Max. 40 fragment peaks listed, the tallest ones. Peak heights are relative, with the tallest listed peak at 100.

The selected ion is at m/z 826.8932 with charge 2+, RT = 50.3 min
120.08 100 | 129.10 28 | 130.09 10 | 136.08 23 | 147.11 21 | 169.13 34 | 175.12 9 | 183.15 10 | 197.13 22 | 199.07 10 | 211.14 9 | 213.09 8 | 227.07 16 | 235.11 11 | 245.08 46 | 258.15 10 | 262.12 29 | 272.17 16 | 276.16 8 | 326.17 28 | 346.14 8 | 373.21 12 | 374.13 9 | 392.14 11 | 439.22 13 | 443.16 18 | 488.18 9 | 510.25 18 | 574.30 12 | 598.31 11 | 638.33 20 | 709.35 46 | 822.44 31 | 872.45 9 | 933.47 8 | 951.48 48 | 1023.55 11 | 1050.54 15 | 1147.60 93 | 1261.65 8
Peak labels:
y1+ +K: 147.11
y2+ +E: 276.16
y3+ +Y: 439.22
y4+ +A: 510.25
y5+ +Q: 638.33
y6+ +A: 709.35
y7+ +I: 822.44
y8+ +E: 951.48
y9+ +V: 1050.54
y10+ +P: 1147.60
y10++: 574.30
y11+ +N: 1261.65
b2+ +ED: 245.08
b3+ +F: 392.14
y1-H2O+: 129.10
y1-NH3+: 130.09
y2-H2O+: 258.15
y8-H2O+: 933.47
b2-H2O+: 227.07
b3-H2O+: 374.13
b4-H2O+: 488.18
int(PV-CO): 169.13
int(PV): 197.13
int(AY): 235.11
int(FN): 262.12
int(PVE): 326.17
imm. F: 120.08
imm. Y: 136.08
Likeliest peptide: EDFNPVEIAQAYEK (0.99)
PTMs: none; Chemical formula: C74H109N17O26; Calculated mass: 1651.7730 Da; Explained intensity: 85%; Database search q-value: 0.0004; Stretches of unproven order: E1-D2

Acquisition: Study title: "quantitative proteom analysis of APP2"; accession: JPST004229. The origin of the sample is Arabidopsis thaliana. Proteins were cut into peptides with trypsin. Acquisition details: instrument Orbitrap Exploris 480, fragmentation HCD.